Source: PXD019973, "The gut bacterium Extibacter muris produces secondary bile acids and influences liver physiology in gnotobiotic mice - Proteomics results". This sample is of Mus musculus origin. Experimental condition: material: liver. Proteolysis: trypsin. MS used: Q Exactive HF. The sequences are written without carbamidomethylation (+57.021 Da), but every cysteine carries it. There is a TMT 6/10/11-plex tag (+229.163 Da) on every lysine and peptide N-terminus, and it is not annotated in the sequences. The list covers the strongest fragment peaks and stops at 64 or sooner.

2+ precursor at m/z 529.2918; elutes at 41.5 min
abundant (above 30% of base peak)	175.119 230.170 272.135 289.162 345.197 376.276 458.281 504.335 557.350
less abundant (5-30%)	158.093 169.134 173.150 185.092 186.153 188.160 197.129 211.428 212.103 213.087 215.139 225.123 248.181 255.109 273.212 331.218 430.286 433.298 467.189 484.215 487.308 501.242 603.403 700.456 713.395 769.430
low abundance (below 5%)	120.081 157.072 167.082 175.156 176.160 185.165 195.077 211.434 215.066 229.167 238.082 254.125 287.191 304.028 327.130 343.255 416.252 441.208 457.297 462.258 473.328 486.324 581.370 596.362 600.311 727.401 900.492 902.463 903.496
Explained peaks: y1-NH3 (158.093), int(VP-CO) (169.134), y1 (175.119), int(PD-CO) (185.092), int(VP) (197.129), int(PD) (213.087), tag ion (230.170), y2-NH3 (272.135), y2 (289.162), int(PDN) (327.130), b1 (345.197), a2 (430.286), b2 (458.281), y4-NH3 (484.215), y4 (501.242), b3 (557.350), y5 (600.311), y6 (713.395), b5 (769.430)
ID: DLVPDNR - highly likely
Modified residues: only the fixed ones
Precursor error: -7.2 ppm
Matched intensity: 65%
Bonds covered: 5 of 6
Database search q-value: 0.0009
Protein: RNA transcription, translation and transport factor protein (RTRAF, Q9CQE8)
Position in protein: 101-107
Residues the ladder does not order: P4-D5